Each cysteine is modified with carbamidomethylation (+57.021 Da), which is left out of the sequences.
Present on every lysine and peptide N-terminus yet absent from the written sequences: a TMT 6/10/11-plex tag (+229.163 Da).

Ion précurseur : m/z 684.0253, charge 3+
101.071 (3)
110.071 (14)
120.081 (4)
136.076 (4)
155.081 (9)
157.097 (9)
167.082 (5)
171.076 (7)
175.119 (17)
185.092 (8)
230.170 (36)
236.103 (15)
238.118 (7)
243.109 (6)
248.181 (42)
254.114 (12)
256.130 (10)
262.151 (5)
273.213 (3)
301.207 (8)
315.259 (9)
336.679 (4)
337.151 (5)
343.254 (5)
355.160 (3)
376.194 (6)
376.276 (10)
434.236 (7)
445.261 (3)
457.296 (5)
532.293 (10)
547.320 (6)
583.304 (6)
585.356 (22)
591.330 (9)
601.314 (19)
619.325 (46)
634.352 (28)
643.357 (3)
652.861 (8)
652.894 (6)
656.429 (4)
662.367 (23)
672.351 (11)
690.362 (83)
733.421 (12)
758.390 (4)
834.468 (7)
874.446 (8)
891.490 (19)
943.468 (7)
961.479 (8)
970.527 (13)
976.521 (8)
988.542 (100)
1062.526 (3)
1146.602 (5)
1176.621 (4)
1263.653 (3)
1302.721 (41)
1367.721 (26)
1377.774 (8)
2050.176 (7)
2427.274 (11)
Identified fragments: y_1 +R 175.119, y_4 +STA 434.236, y_5 +L 547.320, y_6 +S 634.352, y_7 +V 733.421, y_8 +T 834.468, y_9 +G 891.490, y_10 +P 988.542, y_12 +ST 1176.621, y_13 +S 1263.653, b_1 +A 301.207, b_3 +SG 445.261, b_4 +S 532.293, b_5 +S 619.325, b_6 +A 690.362, b_8 +PS 874.446, b_9 +S 961.479, b_10 +T 1062.526, y_10-H2O 970.527, b_5-H2O 601.314, b_6-H2O 672.351, b_9-H2O 943.468, a_1 273.213, a_5 591.330, a_6 662.367, int PG 155.081, int PS-CO 157.097, int PS-H2O 167.082, int PS 185.092, int SAP-H2O 238.118, int SAP 256.130, whole tag 230.170
Rank 1: ASGSSAPSSTPGTVSLSTAR
Match confidence: 0.99
Alternatives: -
Modifications: only the fixed ones | Calculated monoisotopic mass: 2049.0541 Da | Precursor error: -0.0 ppm | Bonds covered: 16 of 19 | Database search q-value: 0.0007 | From protein: Mucin-5AC (MUC5AC, P98088) | Taxon: Homo sapiens | Residues the ladder does not order: S2-G3, S17-A19

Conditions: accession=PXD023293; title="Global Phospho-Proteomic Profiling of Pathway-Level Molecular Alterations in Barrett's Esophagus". Taxonomy: Homo sapiens. Conditions of this sample: material: esophageal biopsy; multiplexed: Barrett's esophagus, paired adjacent normal and non-Barrett's control biopsies. enzyme=trypsin. What were the spectra measured on? Q Exactive HF-X. Fragment m/z values are singly charged equivalents where a charge could be assigned, and as recorded otherwise.